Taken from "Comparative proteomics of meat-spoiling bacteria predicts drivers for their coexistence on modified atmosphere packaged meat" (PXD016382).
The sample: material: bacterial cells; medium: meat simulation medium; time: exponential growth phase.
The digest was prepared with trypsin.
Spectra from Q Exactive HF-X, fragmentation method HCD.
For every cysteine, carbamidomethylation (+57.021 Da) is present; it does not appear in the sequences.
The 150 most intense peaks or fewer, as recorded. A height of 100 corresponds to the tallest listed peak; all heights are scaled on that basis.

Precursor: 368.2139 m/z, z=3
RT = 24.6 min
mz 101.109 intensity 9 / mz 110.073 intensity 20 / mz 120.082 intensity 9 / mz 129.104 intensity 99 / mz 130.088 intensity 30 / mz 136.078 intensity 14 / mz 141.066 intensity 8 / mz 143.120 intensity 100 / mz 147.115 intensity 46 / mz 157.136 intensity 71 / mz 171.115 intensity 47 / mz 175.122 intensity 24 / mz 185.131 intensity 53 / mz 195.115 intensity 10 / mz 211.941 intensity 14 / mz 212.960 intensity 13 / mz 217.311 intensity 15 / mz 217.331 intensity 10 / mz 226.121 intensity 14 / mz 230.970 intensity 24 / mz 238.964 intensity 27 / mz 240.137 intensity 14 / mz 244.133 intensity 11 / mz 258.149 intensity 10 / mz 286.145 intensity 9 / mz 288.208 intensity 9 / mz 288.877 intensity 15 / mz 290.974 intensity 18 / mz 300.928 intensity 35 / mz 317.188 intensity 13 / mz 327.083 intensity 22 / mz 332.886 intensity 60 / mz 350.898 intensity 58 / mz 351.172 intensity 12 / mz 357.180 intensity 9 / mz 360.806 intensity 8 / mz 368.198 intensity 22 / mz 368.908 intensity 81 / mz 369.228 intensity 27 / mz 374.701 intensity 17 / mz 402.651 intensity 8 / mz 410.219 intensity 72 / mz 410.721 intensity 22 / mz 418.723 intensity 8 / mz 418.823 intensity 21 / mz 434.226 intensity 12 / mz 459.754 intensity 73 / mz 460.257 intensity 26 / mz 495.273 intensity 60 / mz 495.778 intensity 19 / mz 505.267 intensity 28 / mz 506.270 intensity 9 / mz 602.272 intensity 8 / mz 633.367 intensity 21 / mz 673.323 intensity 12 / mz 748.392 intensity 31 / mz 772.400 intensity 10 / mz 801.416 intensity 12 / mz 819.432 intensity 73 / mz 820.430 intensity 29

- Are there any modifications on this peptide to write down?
  None to report.

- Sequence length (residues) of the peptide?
  11 amino acid residues.

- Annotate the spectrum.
  147.115 -> y(1)+, 434.226 -> y(4)+, 505.267 -> y(5)+, 633.367 -> y(6)+, 317.188 -> y(6)++, 748.392 -> y(7)+, 374.701 -> y(7)++, 819.432 -> y(8)+, 410.219 -> y(8)++, 459.754 -> y(9)++, 495.273 -> y(10)++, 185.131 -> b(2)+, 129.104 -> y(1)-H2O+, 130.088 -> y(1)-NH3+, 258.149 -> y(2)-H2O+, 244.133 -> y(5)-H2O++, 801.416 -> y(8)-H2O+, 157.136 -> a(2)+, 143.120 -> internal-AV-CO, 171.115 -> internal-AV, 286.145 -> internal-VAD, 357.180 -> internal-AVAD, 101.109 -> immonium K, 410.721 -> y(8)++ isotope, 460.257 -> y(9)++ isotope, 495.778 -> y(10)++ isotope, 506.270 -> y(5)+ isotope, 820.430 -> y(8)+ isotope

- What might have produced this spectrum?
  IAVADKASAEK
Probability: 99%

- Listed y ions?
  y1, y4, y5, y6, y7, y8, y9 and y10.

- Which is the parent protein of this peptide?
  peptidylprolyl isomerase (BTBSAS_90081, A0A1D2KYS8, Brochothrix thermosphacta), residues 156 to 166.

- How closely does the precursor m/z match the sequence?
  The theoretical m/z is 368.2083, which gives an error of +15.3 ppm.